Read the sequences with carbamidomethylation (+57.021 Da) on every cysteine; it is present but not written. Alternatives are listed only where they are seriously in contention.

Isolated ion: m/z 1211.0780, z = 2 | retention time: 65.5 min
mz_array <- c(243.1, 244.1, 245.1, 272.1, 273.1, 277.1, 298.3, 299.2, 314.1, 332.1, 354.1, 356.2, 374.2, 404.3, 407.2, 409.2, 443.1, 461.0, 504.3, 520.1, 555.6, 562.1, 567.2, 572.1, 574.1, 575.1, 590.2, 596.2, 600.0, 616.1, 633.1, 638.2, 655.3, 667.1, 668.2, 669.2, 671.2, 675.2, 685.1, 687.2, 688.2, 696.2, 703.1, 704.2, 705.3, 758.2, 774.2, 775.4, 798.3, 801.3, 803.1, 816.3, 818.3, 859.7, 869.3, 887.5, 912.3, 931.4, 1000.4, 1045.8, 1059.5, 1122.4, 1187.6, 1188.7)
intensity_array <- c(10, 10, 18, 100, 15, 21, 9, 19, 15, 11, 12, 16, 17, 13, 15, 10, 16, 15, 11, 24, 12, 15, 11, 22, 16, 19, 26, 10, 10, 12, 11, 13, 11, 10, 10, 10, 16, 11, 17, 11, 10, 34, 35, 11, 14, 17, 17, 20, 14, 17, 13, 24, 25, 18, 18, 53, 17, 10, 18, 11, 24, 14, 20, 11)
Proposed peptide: ESDEELLALFSQFTDEYTKR [99%]
Mods: none; Formula: C107H161N25O39; Mass error: +1.3 ppm; Share of listed intensity explained: 38%; Backbone bonds with an ion: 13 of 19; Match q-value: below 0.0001; Source protein: Porphobilinogen deaminase (hemC, P16616); Protein's organism: Bacillus subtilis; Measured neutral mass: 2420.141 Da
Peak annotations: b8 887.5; b6 703.1; y5 696.2; b5 590.2; y8 1059.5; b7 816.3; b5-H2O 572.1; y9 1187.6; b8-H2O 869.3; b9 1000.4; y7 912.3; b4-H2O 443.1; b4 461.0; b3-H2O 314.1; b7-H2O 798.3; y3 404.3; b3 332.1; y4 567.2; y9 M+1 1188.7; a6 675.2; b6 M+1 704.2

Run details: Sample origin: Bacillus subtilis subsp. subtilis NCIB 3610 = ATCC 6051 = DSM 10. Proteins were cut into peptides with trypsin. The experiment used HCD for fragmentation. Fragments were measured at unit resolution, so match them within 0.5 m/z.